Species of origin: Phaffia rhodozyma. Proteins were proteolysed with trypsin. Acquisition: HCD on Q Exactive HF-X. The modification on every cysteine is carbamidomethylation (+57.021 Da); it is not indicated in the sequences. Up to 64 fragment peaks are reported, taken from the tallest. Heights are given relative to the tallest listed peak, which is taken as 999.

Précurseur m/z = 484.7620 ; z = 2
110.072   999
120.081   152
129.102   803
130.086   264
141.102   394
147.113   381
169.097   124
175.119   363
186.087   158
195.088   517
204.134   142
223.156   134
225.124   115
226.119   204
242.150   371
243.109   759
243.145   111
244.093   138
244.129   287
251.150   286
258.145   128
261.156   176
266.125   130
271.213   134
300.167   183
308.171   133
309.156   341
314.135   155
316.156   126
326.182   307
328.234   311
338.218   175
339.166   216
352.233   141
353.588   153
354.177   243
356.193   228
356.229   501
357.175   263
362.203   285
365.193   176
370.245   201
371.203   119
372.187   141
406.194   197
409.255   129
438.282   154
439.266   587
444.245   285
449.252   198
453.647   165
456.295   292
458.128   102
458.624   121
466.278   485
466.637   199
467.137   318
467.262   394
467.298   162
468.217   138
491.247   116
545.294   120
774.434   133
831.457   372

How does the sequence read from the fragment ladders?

The precursor's neutral mass is 967.509 Da, given m/z 484.7620 and charge 2+.

Series: y; read from: C-terminus; start: water plus a proton (19.018):
y1 147.113: +128.095 = K
y2 204.134: +57.021 = G
y3 261.156: +57.022 = G
y4 362.203: +101.047 = T
y5 491.247: +129.044 = E
y 774.434: +283.187 = a gap of unknown composition
y 831.457: +57.023 = G
From the end of the y ladder to the whole peptide (MH+): 137.06 = H

The b-ion series, read from the N-terminus, with a start of 1.007 (one proton):
b2 195.088: +194.081 = a gap that fits G + H (order open)
b3 266.125: +71.037 = A
b4 365.193: +99.068 = V

From b 365.193, y 491.247 and the neutral mass: 113.08 = L/I

Peptide matched to the spectrum: HGAVIETGGK, computed mass 967.509 Da. These steps cannot tell L from I.

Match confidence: 0.99
Peak annotations: 147.113 y1 | 204.134 y2 | 261.156 y3 | 362.203 y4 | 491.247 y5 | 774.434 y8 | 831.457 y9 | 195.088 b2 | 266.125 b3 | 365.193 b4 | 129.102 y1-H2O | 130.086 y1-NH3 | 243.145 y3-H2O | 244.129 y3-NH3 | 110.072 H immonium